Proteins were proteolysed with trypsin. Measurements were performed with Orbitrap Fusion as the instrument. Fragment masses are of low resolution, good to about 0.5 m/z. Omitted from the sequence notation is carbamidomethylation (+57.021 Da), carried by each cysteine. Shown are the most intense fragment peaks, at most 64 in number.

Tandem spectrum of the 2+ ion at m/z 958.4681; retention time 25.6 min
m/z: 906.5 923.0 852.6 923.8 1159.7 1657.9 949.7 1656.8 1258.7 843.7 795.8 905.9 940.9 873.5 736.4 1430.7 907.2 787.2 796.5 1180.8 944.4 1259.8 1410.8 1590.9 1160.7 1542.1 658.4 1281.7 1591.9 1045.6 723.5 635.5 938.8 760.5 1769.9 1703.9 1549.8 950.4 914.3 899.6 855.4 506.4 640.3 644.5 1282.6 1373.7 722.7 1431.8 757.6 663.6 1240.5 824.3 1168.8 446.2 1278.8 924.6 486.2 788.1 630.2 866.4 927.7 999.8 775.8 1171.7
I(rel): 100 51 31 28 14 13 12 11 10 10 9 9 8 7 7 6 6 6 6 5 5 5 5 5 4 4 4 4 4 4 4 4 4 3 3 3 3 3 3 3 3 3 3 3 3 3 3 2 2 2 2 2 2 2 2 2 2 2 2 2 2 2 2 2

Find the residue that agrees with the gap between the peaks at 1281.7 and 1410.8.
They sit 129.1 apart, and that matches glutamate (E) (residue mass 129.0).

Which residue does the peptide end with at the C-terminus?
Lysine (K)

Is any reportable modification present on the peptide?
The answer is no.

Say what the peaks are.
y4 at 506.4; y5 +E at 635.5; y6 +T at 736.4; y7 +H at 873.5; y9 +TA at 1045.6; y10 +N at 1159.7; y11 +V at 1258.7; y12 +D at 1373.7; y13 +G at 1430.7; y14 +C at 1590.9; y14++ at 795.8; y15 +I at 1703.9; y15++ at 852.6; b4 at 486.2; b6 +GD at 658.4; b7 +V at 757.6; b11 at 1180.8; b12 +T at 1281.7; b13 +E at 1410.8; b15 +MD at 1656.8; b16 +L at 1769.9; y11-H2O at 1240.5; y15-H2O++ at 843.7; b6-H2O at 640.3; precursor-H2O++ at 949.7; y10 iso1 at 1160.7; y11 iso1 at 1259.8; b12 iso1 at 1282.6; y13 iso1 at 1431.8; y14 iso1 at 1591.9; b15 iso1 at 1657.9

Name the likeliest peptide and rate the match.
VIICGDVNTAHTEMDLK
Posterior probability: 0.99

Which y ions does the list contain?
y4, y5, y6, y7, y9, y10, y11, y12, y13, y14 and y15.

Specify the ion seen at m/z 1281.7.
Ion b12 is the peak at m/z 1281.7: the first 12 residues (VIICGDVNTAHT), charge 1+.